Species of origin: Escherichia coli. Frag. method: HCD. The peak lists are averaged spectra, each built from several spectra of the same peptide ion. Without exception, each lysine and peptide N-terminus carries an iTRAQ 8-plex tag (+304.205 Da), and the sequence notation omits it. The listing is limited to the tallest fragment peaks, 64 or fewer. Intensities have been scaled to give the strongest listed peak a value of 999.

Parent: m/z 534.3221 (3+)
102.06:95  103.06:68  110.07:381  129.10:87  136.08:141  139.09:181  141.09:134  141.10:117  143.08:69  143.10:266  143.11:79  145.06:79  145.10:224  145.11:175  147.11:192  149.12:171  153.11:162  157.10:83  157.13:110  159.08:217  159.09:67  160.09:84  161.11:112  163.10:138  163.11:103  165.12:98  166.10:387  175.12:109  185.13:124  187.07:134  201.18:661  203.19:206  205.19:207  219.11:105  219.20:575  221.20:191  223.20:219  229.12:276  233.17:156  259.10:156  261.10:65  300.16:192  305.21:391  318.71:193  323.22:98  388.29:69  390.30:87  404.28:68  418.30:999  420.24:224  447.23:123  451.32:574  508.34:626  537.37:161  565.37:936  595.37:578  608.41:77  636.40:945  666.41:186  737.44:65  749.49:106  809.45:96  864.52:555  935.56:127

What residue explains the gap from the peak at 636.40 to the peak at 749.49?
The gap amounts to 113.09; the matching residue is leucine or isoleucine (L/I) at residue mass 113.08.

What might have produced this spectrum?
LFALDAASGK - secure, 99%

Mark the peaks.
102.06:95 [unassigned]  103.06:68 [unassigned]  110.07:381 [unassigned]  129.10:87 [unassigned]  136.08:141 [unassigned]  139.09:181 [unassigned]  141.09:134 [unassigned]  141.10:117 [unassigned]  143.08:69 [AA internal]  143.10:266 [unassigned]  143.11:79 [unassigned]  145.06:79 [SG internal]  145.10:224 [unassigned]  145.11:175 [unassigned]  147.11:192 [unassigned]  149.12:171 [unassigned]  153.11:162 [unassigned]  157.10:83 [unassigned]  157.13:110 [AL-CO internal]  159.08:217 [AS internal]  159.09:67 [unassigned]  160.09:84 [unassigned]  161.11:112 [unassigned]  163.10:138 [unassigned]  163.11:103 [unassigned]  165.12:98 [unassigned]  166.10:387 [unassigned]  175.12:109 [unassigned]  185.13:124 [AL internal]  187.07:134 [DA internal]  201.18:661 [unassigned]  203.19:206 [unassigned]  205.19:207 [unassigned]  219.11:105 [FA internal]  219.20:575 [unassigned]  221.20:191 [unassigned]  223.20:219 [unassigned]  229.12:276 [LD internal]  233.17:156 [unassigned]  259.10:156 [unassigned]  261.10:65 [unassigned]  300.16:192 [ALD internal]  305.21:391 [intact tag]  318.71:193 [unassigned]  323.22:98 [unassigned]  388.29:69 [unassigned]  390.30:87 [a1]  404.28:68 [unassigned]  418.30:999 [b1]  420.24:224 [unassigned]  447.23:123 [FALD internal]  451.32:574 [y1]  508.34:626 [y2]  537.37:161 [a2]  565.37:936 [b2]  595.37:578 [y3]  608.41:77 [a3]  636.40:945 [b3]  666.41:186 [y4]  737.44:65 [y5]  749.49:106 [b4]  809.45:96 [unassigned]  864.52:555 [b5]  935.56:127 [b6]